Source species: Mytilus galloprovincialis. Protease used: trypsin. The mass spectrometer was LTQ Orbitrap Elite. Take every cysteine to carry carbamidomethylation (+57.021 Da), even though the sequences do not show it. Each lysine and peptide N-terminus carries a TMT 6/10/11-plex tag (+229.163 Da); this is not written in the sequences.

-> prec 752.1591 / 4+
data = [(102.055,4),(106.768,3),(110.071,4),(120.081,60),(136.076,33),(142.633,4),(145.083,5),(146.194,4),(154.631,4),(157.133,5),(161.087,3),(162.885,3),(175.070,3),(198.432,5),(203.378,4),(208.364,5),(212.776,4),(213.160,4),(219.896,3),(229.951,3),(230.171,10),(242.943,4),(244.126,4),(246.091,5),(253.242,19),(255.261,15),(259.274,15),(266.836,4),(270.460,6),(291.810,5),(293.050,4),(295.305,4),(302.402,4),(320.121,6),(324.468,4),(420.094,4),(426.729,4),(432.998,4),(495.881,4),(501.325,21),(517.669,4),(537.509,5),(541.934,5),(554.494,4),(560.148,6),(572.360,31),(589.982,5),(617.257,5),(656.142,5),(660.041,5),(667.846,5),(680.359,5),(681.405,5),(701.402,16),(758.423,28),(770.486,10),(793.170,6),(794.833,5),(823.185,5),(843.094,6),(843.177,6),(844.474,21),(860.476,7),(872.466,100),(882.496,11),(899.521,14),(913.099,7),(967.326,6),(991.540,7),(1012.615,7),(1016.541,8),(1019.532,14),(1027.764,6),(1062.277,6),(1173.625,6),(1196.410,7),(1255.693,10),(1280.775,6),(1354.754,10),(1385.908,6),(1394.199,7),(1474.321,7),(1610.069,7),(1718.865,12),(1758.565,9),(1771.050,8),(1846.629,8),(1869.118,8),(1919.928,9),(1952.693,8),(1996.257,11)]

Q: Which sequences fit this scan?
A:
1. LSAAEGNFLGDYALVENLEHTKR (confidence 0.99)

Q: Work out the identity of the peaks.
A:
ion	m/z
immonium E	102.055
immonium H	110.071
immonium F	120.081
immonium Y	136.076
int(LV)	213.160
cleaved tag	230.171
b3	501.325
b4	572.360
b5	701.402
b6	758.423
y4	770.486
a7	844.474
b7	872.466
y5-NH3	882.496
y5	899.521
a8	991.540
y6	1012.615
b8	1019.532
y8	1255.693
y9	1354.754

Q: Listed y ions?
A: y4, y5, y6, y8 and y9.

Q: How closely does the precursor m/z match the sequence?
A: Calculation gives m/z 752.1579, hence an error of +1.6 ppm.

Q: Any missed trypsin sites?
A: 1 left uncut: after K22.